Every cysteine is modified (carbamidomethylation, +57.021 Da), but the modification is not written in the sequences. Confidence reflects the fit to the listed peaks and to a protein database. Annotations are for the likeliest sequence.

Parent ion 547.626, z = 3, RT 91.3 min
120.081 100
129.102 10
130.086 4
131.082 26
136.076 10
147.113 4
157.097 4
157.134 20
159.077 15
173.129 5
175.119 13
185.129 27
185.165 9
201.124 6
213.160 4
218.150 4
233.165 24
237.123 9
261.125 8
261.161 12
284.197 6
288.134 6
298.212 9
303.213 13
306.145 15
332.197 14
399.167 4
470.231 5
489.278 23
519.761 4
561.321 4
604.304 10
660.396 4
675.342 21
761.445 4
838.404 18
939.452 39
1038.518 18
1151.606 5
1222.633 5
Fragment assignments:
120.081  immonium F
131.082  a2
136.076  immonium Y
157.134  internal IA-CO
159.077  b2
173.129  internal VT-CO
175.119  y1
185.129  internal IA
185.165  internal LV-CO
201.124  internal VT
213.160  internal LV
233.165  internal FI-CO
261.161  internal FI
284.197  internal ALV
288.134  b3-H2O
298.212  internal IAL
303.213  y2
306.145  b3
332.197  internal AFI
470.231  y8 2+
489.278  y4
519.761  y9 2+
604.304  y5
675.342  y6
838.404  y7
939.452  y8
1038.518  y9
1151.606  y10
1222.633  y11
Proposed sequence: SAFIALVTYADGEKR
Conf.: 99%
Next best: n/a
Theoretical neutral mass: 1639.8570 Da | Share of listed intensity explained: 89% | Order not shown by the fragments: S1-A2, G12-E13

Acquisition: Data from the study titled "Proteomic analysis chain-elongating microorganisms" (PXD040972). Sample details: organism: Clostridium kluyveri-dominated enrichment culture; material: cell pellet; medium: mineral medium. Enzyme used for proteolysis: trypsin. Measured on Q Exactive (HCD).